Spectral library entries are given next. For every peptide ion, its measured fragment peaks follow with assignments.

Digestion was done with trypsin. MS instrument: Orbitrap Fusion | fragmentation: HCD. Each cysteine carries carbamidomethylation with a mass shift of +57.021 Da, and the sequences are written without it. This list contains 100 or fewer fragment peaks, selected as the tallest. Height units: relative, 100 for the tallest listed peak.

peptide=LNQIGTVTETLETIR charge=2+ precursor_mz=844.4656
173.460:4% 175.119:13%[y1+] 180.102:2% 183.112:4%[int TV-H2O] 187.144:2%[int TL-CO]
196.144:2% 197.128:5%[int TL-H2O] 200.139:3%[a2+] 201.123:3%[int TV] 207.113:2%
211.107:5%[b2-NH3+] 214.155:9%[int QI-CO] 215.139:2%[int TL] 226.082:4% 228.134:24%[b2+]
229.118:3% 232.147:3% 235.107:1% 240.134:2% 242.150:5%[int QI]
243.108:15%[int NQ] 245.160:7% 247.122:2% 253.093:2% 254.150:2%
271.104:2% 279.133:2% 288.119:2% 288.203:3%[y2+] 298.139:5%
299.171:3%[int QIG] 311.171:4% 316.150:4% 321.155:2% 328.198:4%[a3+]
338.182:3%[b3-H2O+] 339.166:12%[b3-NH3+] 343.179:2% 356.192:58%[b3+] 360.206:8%
365.182:3% 366.179:2% 369.214:2% 383.193:2% 384.189:2%
389.250:8%[y3+] 396.187:2% 407.229:8% 413.214:2%[int NQIG] 424.255:5%
436.255:2% 441.281:3%[a4+] 452.250:2%[b4-NH3+] 463.218:2% 464.250:2%
469.277:5%[b4+] 479.224:2% 481.276:2% 500.282:5%[y4-H2O+] 518.292:7%[y4+]
571.319:3% 592.309:2% 593.294:2% 595.318:2% 631.376:5%[y5+]
642.356:2% 713.392:2% 721.895:4%[y13-H2O++] 724.404:2% 729.388:5%
732.424:12%[y6+] 861.466:12%[y7+] 866.483:1% 876.456:10% 918.483:2%
944.501:2%[y8-H2O+] 962.513:48%[y8+] 966.526:8% 989.538:6% 1061.581:22%[y9+]
1065.594:5% 1118.584:2% 1162.628:17%[y10+] 1166.640:5% 1175.609:9%
1201.638:11%[y11-H2O+] 1205.651:3% 1219.649:100%[y11+] 1223.662:27% 1276.649:9%
1314.720:3%[y12-H2O+] 1332.733:29%[y12+] 1336.746:8% 1337.750:10% 1443.770:2%[y13-NH3+]
1444.766:3%[y13-NH3+ 13C] 1460.790:4%[y13+] 1462.775:2% 1464.806:1% 1465.804:2%
Est. probability: 99%